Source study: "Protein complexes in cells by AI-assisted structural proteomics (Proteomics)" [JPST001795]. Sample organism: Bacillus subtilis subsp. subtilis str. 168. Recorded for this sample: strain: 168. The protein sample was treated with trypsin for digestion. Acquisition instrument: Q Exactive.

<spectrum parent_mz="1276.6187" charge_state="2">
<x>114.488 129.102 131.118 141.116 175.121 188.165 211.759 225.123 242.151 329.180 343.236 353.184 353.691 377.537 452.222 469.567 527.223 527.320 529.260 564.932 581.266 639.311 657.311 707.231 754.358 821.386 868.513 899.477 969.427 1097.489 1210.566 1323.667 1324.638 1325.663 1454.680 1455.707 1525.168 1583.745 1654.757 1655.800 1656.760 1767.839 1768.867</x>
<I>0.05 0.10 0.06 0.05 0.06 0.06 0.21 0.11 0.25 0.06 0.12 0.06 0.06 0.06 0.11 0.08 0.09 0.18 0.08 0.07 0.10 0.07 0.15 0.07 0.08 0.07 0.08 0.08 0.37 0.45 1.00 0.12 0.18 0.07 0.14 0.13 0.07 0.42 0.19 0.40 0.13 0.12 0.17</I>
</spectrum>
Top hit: LQSEAQQLAEMILQSETAENYR (prob. 0.99)
Precursor mass error: +0.2 ppm; Intensity explained: 61%; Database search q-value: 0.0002; Taxon: Bacillus subtilis
Ions assigned:
  175.121 y1
  452.222 y3
  581.266 y4
  969.427 y8
  1097.489 y9
  1210.566 y10
  1323.667 y11
  1454.680 y12
  1583.745 y13
  1654.757 y14
  1767.839 y15
  242.151 b2
  329.180 b3
  529.260 b5
  657.311 b6
  225.123 b2-NH3
  639.311 b6-H2O
  1324.638 b12-H2O
  1325.663 b12-NH3